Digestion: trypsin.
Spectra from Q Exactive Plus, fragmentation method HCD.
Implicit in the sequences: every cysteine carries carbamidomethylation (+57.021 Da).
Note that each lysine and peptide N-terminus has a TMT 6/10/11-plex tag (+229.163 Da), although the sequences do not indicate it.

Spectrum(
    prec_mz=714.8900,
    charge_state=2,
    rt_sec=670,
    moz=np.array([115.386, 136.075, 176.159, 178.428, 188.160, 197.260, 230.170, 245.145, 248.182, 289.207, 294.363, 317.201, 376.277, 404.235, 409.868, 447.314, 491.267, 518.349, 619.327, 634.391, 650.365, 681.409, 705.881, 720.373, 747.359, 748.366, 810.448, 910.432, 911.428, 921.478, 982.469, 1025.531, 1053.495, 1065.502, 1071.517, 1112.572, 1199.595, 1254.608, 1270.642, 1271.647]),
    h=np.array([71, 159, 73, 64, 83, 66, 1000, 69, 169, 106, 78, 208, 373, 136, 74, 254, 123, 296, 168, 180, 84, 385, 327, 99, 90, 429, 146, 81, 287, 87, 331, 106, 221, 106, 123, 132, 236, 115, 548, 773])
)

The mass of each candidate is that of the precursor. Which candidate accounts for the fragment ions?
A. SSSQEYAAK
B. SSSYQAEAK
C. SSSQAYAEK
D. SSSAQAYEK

Final answer: A, SSSQEYAAK.

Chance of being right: 99%
Fragment matches: cleaved tag 230.17, b5 748.37, y4 681.41, y1 376.28, b7 982.47, prec-H2O++ 705.88, y3 518.35, b6 911.43, y2 447.31, b8 1053.50, b1 317.20, b4 619.33, Imm-Y 136.08, y5 810.45, b2 404.24, y8 1112.57, b3 491.27, y7 1025.53, a1 289.21, a5 720.37, y6-NH3 921.48